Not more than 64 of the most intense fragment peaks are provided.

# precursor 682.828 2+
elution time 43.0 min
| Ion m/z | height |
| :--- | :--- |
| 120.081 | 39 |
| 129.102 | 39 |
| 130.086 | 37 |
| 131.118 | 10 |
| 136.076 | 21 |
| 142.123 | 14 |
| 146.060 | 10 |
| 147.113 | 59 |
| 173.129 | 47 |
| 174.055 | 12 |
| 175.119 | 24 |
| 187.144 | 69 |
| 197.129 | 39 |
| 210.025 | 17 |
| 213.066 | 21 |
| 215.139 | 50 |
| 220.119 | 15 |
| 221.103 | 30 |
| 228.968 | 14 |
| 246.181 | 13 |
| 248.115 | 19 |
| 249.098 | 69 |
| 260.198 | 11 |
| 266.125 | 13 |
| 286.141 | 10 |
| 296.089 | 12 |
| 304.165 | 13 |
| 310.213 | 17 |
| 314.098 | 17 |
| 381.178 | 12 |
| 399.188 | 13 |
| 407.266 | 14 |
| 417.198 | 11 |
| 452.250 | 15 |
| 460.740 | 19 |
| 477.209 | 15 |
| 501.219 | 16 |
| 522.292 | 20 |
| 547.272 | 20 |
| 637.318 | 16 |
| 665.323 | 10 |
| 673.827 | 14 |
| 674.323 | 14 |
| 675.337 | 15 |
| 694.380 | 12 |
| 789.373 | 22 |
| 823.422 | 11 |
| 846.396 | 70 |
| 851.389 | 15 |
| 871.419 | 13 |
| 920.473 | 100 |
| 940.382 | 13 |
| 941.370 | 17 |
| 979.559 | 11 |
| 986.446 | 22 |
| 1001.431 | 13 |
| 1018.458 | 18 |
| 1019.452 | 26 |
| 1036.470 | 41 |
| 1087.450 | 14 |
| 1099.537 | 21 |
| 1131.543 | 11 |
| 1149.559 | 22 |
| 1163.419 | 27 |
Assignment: QHLDSFN[+0.9840]DFIK
Probability: 99%
Molecular formula: C62H89N15O20
Monoisotopic mass: 1363.6408 Da
Cleavages seen: 8 of 10
Measured neutral mass: 1363.641 Da
Assignments: 147.113 (y1); 260.198 (y2); 407.266 (y3); 522.292 (y4); 637.318 (y5); 871.419 (y7); 986.446 (y8); 1099.537 (y9); 266.125 (b2); 129.102 (y1-18); 130.086 (y1-17); 248.115 (b2-18); 249.098 (b2-17); 477.209 (b4-17); 940.382 (b8-18); 941.370 (b8-17); 1087.450 (b9-18); 673.827 (p-18^2); 674.323 (p-17^2); 120.081 (imm. F)

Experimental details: Enzyme used for proteolysis: trypsin. Recorded with HCD fragmentation (instrument: Orbitrap Exploris 480).